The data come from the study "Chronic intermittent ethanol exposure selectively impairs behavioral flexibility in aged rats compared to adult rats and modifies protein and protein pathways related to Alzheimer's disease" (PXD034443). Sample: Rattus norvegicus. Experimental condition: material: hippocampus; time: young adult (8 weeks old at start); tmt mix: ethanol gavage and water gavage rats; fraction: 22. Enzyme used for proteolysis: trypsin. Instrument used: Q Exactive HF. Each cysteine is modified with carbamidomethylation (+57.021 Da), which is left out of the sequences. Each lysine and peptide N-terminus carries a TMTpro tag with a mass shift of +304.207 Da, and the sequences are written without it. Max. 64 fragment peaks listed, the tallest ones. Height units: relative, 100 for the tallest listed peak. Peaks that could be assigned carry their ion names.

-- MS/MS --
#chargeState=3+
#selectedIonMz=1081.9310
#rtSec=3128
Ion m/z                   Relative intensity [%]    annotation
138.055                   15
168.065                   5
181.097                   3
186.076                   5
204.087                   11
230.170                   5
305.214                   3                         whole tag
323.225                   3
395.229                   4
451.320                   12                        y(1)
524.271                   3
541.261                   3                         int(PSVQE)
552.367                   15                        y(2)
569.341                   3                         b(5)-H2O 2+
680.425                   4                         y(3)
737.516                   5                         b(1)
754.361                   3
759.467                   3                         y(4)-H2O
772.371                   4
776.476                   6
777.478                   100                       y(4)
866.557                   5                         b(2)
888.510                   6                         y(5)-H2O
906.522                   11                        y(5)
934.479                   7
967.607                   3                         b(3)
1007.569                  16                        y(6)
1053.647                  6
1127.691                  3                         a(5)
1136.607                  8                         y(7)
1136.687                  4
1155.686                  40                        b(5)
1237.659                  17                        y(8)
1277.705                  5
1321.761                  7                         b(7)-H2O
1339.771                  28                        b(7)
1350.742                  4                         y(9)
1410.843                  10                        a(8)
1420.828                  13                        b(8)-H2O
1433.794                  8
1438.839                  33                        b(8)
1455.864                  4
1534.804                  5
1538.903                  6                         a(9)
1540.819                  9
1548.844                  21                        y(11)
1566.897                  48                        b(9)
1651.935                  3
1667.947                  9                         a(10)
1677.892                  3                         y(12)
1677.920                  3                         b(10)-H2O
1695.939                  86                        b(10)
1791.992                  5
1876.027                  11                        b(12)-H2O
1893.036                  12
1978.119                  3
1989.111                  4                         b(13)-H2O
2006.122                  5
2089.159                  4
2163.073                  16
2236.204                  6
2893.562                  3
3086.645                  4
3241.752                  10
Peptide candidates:
1. KETSTPSVQEPTLTETEPQTK	very strong
Modifications: only the fixed ones | Elemental formula: C122[13C]21H238N28[15N]6O49 | Calculated monoisotopic mass: 3242.7704 Da | Error: +0.3 ppm | Intensity explained: 75% | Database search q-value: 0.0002 | Protein match: Microtubule-associated protein 2 (Map2, P15146) | Location: 421-441 | Species: Rattus norvegicus